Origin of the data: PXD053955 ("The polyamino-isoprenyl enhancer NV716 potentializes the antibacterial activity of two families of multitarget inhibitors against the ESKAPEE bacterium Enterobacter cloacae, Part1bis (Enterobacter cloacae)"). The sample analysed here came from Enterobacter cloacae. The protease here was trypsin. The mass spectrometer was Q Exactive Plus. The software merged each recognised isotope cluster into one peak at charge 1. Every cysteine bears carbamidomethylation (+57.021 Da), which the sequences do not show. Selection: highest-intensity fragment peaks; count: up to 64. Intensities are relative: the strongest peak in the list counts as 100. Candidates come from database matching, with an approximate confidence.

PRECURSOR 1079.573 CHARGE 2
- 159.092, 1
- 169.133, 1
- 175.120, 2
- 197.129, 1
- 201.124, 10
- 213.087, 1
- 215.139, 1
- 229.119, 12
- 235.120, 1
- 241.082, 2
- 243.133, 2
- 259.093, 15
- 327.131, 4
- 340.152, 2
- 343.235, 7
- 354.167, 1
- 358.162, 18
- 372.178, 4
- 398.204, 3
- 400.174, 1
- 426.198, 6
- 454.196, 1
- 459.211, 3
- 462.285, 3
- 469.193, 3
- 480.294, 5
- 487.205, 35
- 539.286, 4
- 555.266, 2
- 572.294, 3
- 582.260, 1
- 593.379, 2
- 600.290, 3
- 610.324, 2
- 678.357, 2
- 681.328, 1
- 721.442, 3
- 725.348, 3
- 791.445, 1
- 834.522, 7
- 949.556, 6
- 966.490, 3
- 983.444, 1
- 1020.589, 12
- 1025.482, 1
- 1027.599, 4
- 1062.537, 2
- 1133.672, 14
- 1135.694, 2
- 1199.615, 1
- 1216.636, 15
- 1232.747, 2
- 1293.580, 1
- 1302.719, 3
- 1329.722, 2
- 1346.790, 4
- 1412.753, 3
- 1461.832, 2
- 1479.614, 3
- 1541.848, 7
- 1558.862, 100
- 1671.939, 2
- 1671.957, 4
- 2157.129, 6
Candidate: DLEEIPDNVIADLQIHPVK
Posterior probability: 99%
Molecular formula: C96H156N24O32; Cleavages seen: 14 of 18; Measured neutral mass: 2157.131 Da
Matched peaks: 169.13 int(PV-CO); 197.13 int(PV); 201.12 a_2; 213.09 int(PD); 215.14 int(LE-CO); 229.12 b_2; 235.12 int(HP); 241.08 int(EE-H2O); 243.13 int(LE); 259.09 int(EE); 327.13 int(PDN); 340.15 b_3-H2O; 343.24 y_3; 354.17 int(LEE-H2O); 358.16 b_3; 372.18 int(LEE); 426.20 int(PDNV); 459.21 a_4; 462.29 y_4-H2O; 469.19 b_4-H2O; 480.29 y_4; 487.21 b_4; 539.29 int(PDNVI); 572.29 a_5; 593.38 y_5; 600.29 b_5; 610.32 int(PDNVIA); 721.44 y_6; 834.52 y_7; 949.56 y_8; 1020.59 y_9; 1025.48 b_9; 1133.67 y_10; 1232.75 y_11; 1346.79 y_12; 1541.85 y_14-NH3; 1558.86 y_14; 1671.94 y_15